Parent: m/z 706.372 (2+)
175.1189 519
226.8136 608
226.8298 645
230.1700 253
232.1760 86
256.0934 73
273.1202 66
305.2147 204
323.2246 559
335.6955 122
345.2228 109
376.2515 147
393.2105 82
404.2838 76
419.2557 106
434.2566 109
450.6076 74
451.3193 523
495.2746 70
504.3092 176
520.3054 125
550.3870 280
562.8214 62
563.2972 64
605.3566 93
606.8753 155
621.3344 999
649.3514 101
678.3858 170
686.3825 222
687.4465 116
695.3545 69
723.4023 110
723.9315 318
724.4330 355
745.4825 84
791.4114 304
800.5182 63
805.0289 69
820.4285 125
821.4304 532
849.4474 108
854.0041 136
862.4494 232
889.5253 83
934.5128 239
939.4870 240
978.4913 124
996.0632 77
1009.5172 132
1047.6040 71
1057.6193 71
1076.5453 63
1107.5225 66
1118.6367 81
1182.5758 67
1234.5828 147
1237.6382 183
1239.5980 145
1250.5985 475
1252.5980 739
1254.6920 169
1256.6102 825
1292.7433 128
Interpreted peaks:
ion	m/z
y1	175.12
y2-17	273.12
intact tag	305.21
b1	434.26
b2	563.30
y5	621.33
b4	791.41
y7	849.45
b5	862.45
y8	978.49
b6	1009.52
b8	1237.64
Ranking:
- (tmtpro)-EEIDAFLDR, 0.99
Chemical formula: C56[13C]7H99N13[15N]2O21; Monoisotopic mass: 1410.7315 Da; Bond coverage: 6 of 8

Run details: Protein digestion was performed with trypsin. For these measurements the instrument was Orbitrap Fusion Lumos.